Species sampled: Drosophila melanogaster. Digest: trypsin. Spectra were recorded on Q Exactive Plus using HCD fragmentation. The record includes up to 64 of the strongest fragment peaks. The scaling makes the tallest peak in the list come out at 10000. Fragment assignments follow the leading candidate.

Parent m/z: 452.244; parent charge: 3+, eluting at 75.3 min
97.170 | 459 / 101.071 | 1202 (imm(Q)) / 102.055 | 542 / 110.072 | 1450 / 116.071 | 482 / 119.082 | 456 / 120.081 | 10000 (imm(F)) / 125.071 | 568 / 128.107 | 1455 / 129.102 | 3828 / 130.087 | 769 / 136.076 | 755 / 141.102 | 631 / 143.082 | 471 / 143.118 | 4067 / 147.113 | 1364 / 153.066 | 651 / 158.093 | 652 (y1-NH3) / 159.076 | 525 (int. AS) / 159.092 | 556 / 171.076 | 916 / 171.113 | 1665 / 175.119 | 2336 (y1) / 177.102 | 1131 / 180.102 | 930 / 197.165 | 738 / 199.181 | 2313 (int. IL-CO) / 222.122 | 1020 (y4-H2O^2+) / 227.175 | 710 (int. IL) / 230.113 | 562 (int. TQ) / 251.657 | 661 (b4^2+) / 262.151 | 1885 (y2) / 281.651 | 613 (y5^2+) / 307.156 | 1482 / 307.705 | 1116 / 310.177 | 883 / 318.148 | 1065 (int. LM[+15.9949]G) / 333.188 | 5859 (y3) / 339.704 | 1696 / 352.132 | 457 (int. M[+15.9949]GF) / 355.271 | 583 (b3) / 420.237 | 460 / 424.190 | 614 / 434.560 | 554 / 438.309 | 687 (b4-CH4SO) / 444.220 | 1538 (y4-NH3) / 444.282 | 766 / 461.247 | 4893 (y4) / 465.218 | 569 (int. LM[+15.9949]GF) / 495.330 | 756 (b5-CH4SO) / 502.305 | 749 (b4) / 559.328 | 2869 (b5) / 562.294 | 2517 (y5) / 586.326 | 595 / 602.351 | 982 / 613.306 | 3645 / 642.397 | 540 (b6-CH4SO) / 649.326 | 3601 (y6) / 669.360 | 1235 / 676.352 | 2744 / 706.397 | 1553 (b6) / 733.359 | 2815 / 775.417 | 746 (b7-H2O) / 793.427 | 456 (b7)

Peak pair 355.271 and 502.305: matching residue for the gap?
The gap equals 147.034 and corresponds to methionine (M) with oxidation, which has a residue mass of 147.035.

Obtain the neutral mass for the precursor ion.
The expression (m/z − 1.00728) × 3 evaluates to 1353.710 Da.

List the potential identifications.
KILM[+15.9949]GFSTQASR
Confidence: 0.99
Could also be: none found

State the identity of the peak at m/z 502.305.
m/z 502.305 is assigned as b4, that is, the first 4 residues (KILM), charge 1+.

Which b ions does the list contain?
b3, b4, b5, b6 and b7.

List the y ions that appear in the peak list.
y1, y2, y3, y4, y5 and y6.